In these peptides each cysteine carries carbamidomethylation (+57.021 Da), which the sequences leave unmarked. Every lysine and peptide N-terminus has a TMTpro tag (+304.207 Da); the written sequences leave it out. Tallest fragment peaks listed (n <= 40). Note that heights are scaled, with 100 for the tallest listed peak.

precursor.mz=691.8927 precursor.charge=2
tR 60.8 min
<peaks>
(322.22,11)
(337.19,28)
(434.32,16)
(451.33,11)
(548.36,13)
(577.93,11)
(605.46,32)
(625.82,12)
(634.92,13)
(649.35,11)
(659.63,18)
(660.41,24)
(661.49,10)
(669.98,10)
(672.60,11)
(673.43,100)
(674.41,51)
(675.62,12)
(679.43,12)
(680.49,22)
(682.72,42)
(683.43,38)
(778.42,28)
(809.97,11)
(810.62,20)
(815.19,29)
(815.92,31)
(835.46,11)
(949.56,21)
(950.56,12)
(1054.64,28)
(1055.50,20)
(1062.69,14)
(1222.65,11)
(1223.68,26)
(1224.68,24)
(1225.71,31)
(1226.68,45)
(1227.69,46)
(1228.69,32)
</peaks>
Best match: ESQEGPK (probable, 95%)
Formula: C47[13C]14H101N11[15N]4O20 | Precursor error: +0.7 ppm | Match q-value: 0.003 | From protein: G patch domain-containing protein 8 (GPATCH8, Q9UKJ3) | Residues: 525-531 | Taxon: Homo sapiens | Order taken from the database: S2-Q3
Peak annotations: 434.32 [b1]; 451.33 [y1]; 548.36 [y2]; 605.46 [y3]; 649.35 [b3]; 682.72 [prec-H2O²⁺]; 778.42 [b4]; 835.46 [b5]; 949.56 [y6]; 950.56 [y6 M+1]

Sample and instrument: Sample species: Homo sapiens. Biotin labeling (500 µM, 1 h), streptavidin pulldown, on-bead trypsin digestion, TMT10plex labeling, high-pH reversed-phase fractionation into 8 fractions; nano-LC C18 on Orbitrap Fusion with multinotch SPS-MS3; Proteome Discoverer 2.4. Sample conditions: strain: HEK293A; material: cells; extract: streptavidin pulldown of biotinylated proteins; multiplexed conditions: Galphaq(Q209L)-TurboID, Galphaq(wild type)-TurboID, TurboID-CaaX control. The proteins had been digested by trypsin. Instrument used: Orbitrap Fusion. Fragmentation used: CID. The fragment scans are low resolution (about ±0.5 m/z).